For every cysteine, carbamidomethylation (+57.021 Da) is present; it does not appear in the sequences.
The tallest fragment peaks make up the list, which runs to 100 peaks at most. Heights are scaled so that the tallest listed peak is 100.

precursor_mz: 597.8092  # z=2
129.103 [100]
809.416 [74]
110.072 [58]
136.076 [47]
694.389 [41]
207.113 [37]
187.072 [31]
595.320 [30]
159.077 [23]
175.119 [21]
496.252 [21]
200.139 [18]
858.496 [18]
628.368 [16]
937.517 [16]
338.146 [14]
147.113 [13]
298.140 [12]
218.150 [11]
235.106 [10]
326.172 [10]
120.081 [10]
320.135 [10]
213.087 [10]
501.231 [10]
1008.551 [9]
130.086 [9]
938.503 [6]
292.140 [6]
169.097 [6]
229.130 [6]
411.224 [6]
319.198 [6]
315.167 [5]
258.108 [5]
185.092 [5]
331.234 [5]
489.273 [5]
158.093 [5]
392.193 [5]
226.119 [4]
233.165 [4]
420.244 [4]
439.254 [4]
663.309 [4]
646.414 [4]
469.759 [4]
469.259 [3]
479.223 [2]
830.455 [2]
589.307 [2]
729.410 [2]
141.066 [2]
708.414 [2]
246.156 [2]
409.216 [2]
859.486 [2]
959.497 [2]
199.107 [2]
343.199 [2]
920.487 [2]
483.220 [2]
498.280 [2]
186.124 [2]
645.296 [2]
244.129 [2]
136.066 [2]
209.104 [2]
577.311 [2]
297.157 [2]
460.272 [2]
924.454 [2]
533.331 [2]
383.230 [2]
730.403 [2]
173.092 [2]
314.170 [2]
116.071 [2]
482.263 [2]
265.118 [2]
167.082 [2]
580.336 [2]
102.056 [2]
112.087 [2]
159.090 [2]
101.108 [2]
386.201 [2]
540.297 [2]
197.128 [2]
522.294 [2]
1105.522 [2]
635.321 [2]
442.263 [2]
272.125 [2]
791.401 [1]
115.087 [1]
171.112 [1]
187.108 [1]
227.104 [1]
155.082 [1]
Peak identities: {"y1": 175.12, "y2": 246.16, "y3": 409.22, "y4": 496.25, "y5": 595.32, "y6": 694.39, "y7": 809.42, "y8": 937.52, "y8++": 469.26, "y9": 1008.55, "y10++": 540.30, "b2": 187.07, "b3": 258.11, "b4": 386.20, "b5": 501.23, "y1-NH3": 158.09, "y2-NH3": 229.13, "y3-NH3": 392.19, "y4-NH3": 479.22, "y5-H2O": 577.31, "y7-H2O": 791.40, "y8-NH3": 920.49, "b5-H2O": 483.22, "b6-NH3++": 292.14, "a2": 159.08, "internal VS-H2O": 169.10, "internal VS": 187.11, "internal AK": 200.14, "internal YA-CO": 207.11, "internal YA": 235.11, "internal KD": 244.13, "internal DVV": 314.17, "internal AKD": 315.17, "internal KDV": 343.20, "internal KDVV": 442.26, "imm. K": 101.11, "imm. R-NH3": 112.09, "imm. Y": 136.08}
Suggested sequence: DAAKDVVSYAR (confidence 99%)
Monoisotopic mass: 1193.6041 Da
Precursor mass error: -0.2 ppm
Bond coverage: 10 of 10
Protein: proline--tRNA ligase (NCU04449, Q7RWB7)
Residues: 407-417

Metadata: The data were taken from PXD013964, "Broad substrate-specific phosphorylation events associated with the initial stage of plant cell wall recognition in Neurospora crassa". This sample is of Neurospora crassa origin. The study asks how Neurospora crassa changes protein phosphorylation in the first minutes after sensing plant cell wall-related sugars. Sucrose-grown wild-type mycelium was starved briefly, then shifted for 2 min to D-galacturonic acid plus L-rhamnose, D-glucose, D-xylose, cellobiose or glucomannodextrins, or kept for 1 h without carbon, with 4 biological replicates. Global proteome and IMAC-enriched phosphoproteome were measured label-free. Sample details: strain: FGSC 2489; genotype: wild type; medium: Vogel's salts, pre-grown on 2% sucrose; treatment: D-galacturonic acid + L-rhamnose; dose: 1 mM each; time: 2 minute. The digestion used trypsin. The instrument in this experiment was Q Exactive.